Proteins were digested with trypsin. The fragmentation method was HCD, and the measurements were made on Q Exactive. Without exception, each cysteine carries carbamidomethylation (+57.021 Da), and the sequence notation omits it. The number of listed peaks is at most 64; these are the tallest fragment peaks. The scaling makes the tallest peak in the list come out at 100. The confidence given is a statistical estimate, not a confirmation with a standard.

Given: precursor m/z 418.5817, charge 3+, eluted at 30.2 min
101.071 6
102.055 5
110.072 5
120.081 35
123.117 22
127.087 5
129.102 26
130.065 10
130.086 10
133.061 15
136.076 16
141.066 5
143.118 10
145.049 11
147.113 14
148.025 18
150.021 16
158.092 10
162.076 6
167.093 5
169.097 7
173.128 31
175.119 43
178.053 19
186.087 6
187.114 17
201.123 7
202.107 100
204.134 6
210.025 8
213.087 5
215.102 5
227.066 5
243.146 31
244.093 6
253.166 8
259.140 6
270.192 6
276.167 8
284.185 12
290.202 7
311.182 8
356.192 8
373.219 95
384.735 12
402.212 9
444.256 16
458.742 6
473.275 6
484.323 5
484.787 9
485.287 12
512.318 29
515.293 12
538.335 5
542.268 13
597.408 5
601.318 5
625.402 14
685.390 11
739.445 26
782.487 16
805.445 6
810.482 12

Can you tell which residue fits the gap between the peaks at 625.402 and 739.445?
The step is 114.043; asparagine (N) has residue mass 114.043 and matches it.

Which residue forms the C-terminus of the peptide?
Arginine (R)

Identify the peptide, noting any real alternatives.
LRLELNAAPTR
ID confidence: 0.99

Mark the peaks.
mz,ion
373.219,y3
175.119,y1
512.318,b4
739.445,b6
187.114,y3(2+)
444.256,y4
782.487,a7
625.402,b5
515.293,y5
810.482,b7
158.092,y1-17
356.192,y3-17
276.167,y2
253.166,b2-17
259.140,y2-17
270.192,b2
127.087,b2-17(2+)
484.323,a4
597.408,a5
102.055,immonium E

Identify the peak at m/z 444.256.
The annotation at m/z 444.256 is y4, which stands for the last 4 residues (APTR), charge 1+.

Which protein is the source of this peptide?
Receptor protein-tyrosine kinase (A0A1I8GUD0), residues 2627 to 2637 (not unique: other genes encoding it, 3).